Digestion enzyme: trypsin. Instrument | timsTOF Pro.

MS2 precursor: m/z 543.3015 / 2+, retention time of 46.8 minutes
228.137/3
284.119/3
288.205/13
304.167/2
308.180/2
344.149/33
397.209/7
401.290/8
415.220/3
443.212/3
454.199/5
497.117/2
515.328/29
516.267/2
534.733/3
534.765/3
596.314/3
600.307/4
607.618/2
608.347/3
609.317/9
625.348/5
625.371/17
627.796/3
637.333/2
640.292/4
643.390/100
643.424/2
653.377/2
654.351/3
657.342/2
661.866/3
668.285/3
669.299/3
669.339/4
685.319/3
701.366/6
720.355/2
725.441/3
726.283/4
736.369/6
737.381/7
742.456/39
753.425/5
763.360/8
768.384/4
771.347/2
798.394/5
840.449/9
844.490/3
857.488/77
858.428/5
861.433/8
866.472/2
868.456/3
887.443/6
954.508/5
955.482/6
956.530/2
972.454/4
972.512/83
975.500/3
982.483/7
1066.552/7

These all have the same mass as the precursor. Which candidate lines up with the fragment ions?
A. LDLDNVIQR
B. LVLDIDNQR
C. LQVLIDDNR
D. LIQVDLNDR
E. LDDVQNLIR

E fits best.

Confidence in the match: 99%
Annotation:
288.205	y2
344.149	b3
401.290	y3
415.220	a4
443.212	b4
515.328	y4
643.390	y5
668.285	b6-NH3
685.319	b6
725.441	y6-NH3
742.456	y6
798.394	b7
840.449	y7-NH3
857.488	y7
954.508	y8-H2O
955.482	y8-NH3
972.512	y8